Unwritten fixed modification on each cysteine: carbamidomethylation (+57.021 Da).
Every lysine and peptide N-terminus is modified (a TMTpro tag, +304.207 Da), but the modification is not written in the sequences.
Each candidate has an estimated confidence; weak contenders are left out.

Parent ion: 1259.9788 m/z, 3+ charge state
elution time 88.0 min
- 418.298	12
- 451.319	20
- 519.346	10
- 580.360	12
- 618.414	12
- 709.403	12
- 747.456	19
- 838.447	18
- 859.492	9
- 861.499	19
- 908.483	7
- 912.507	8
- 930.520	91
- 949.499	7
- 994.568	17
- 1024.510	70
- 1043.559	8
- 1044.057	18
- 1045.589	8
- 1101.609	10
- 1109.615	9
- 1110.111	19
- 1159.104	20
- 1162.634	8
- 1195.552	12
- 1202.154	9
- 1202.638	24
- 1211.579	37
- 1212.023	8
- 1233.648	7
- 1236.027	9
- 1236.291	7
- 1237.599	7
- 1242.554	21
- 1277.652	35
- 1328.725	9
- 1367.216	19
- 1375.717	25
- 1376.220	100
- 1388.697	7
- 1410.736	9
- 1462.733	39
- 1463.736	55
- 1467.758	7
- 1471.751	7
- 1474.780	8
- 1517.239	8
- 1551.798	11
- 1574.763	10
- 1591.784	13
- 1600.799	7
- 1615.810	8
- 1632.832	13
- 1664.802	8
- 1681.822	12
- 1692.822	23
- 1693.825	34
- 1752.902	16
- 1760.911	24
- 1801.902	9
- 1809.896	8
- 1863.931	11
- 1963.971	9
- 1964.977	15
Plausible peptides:
1. LTVENS[Phospho]PKQETGITEGQGPVGEEEEK - 98%
Chemical formula: C140[13C]21H265N34[15N]6O60P | Error: -0.9 ppm | Cleavages seen: 16 of 25 | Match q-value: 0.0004 | Source protein: Density-regulated protein (Denr, Q9CQJ6) | Position in protein: 68-93 | Protein's organism: Mus musculus | Residues whose order the peaks leave open: P7-E10, T11-I13, G16-Q17, G18-V20, G21-E22
Peak identities:
418.30: b1
451.32: y1
519.35: b2
580.36: y2
618.41: b3
709.40: y3
747.46: b4
838.45: y4
861.50: b5
930.52: b6-H3PO4
994.57: b13-H3PO4++
1024.51: y6
1043.56: b13++
1044.06: b13++ 13C
1109.62: b15-H3PO4++
1110.11: b15-H3PO4++ 13C
1202.15: b17-H3PO4++
1277.65: y9
1328.73: b20-H3PO4++
1367.22: y20-NH3++
1375.72: y20++
1388.70: y10-NH3
1462.73: y11
1463.74: y11 13C
1591.78: y12
1692.82: y13
1693.83: y13 13C
1963.97: y16
1964.98: y16 13C

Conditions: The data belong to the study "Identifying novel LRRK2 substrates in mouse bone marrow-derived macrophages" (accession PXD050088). Origin (species): Mus musculus. Experimental condition: material: bone marrow-derived macrophages. Proteins were proteolysed with trypsin. MS instrument: Orbitrap Eclipse | fragmentation: CID.